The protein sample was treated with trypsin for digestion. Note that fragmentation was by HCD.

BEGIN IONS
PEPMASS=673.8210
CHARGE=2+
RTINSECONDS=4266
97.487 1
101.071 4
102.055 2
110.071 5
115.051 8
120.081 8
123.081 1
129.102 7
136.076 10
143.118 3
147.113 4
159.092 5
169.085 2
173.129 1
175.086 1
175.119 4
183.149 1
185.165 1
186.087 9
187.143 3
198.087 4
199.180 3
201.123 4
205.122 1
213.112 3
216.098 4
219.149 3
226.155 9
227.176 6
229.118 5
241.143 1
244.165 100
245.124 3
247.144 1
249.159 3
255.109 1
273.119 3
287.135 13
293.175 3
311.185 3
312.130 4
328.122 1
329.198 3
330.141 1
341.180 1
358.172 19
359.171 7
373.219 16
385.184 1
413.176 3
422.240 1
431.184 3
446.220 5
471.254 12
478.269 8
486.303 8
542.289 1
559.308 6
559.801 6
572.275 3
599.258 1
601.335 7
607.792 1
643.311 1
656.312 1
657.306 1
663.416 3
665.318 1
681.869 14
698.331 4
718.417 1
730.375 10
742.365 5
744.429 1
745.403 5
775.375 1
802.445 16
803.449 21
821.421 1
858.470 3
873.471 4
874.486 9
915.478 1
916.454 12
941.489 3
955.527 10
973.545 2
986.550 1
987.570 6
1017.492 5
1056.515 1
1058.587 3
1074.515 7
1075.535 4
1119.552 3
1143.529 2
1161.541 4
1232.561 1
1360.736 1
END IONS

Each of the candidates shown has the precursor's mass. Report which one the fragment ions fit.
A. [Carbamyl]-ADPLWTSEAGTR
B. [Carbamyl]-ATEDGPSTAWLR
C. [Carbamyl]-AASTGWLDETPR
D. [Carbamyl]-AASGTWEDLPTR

Chosen: D ([Carbamyl]-AASGTWEDLPTR).

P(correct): 0.99
What each peak is:
- y1, 175.119
- y3, 373.219
- y4, 486.303
- y5, 601.335
- y6, 730.375
- y7, 916.454
- y8, 1017.492
- y9, 1074.515
- y10, 1161.541
- b1, 115.051
- b2, 186.087
- b3, 273.119
- b4, 330.141
- b5, 431.184
- y9-H2O, 1056.515
- y10-H2O, 1143.529
- y10-H2O 2+, 572.275
- y11-H2O 2+, 607.792
- b3-H2O, 255.109
- b4-H2O, 312.130
- b5-H2O, 413.176
- b6-H2O, 599.258
- a3, 245.124
- ASG-H2O internal, 198.087
- ASG internal, 216.098
- immonium E, 102.055
- immonium W, 159.092